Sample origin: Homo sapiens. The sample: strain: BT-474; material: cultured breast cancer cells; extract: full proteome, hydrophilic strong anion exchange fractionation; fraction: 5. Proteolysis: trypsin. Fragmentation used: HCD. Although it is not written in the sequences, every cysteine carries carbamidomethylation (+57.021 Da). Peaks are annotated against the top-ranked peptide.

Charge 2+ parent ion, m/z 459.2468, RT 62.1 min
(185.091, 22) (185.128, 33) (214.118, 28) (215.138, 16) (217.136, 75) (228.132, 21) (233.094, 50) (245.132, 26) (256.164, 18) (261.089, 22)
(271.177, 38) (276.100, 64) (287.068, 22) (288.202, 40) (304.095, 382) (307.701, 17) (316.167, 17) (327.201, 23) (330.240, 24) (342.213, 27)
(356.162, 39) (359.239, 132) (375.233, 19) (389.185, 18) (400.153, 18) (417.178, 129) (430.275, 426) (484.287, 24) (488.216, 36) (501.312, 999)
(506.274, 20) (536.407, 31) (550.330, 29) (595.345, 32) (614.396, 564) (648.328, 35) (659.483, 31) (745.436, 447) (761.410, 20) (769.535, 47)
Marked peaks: 288.20: y2 +LR | 359.24: y3 +A | 430.28: y4 +A | 501.31: y5 +A | 614.40: y6 +L | 307.70: y6++ | 745.44: y7 +M | 304.10: b2 +(+43.01)-EM | 417.18: b3 +L | 488.22: b4 +A | 271.18: y2-NH3 | 342.21: y3-NH3 | 484.29: y5-NH3 | 276.10: a2 | 389.19: a3 | 185.13: internal LA | 214.12: internal AAA | 217.14: internal ML-CO | 245.13: internal ML | 256.16: internal LAA | 316.17: internal MLA | 327.20: internal LAAA
Sequences that fit: {"(+43.01)-EMLAAALR": "99%"}
PTMs: carbamylation on the N-terminus; Molecular formula: C38H68N12O12S; Calculated monoisotopic mass: 916.4800 Da; Intensity explained: 88%; Bonds covered: 6 of 7; Protein match: Transcription elongation factor A protein 1 (TCEA1, P23193); Location: 146-153; Precursor neutral mass: 916.479 Da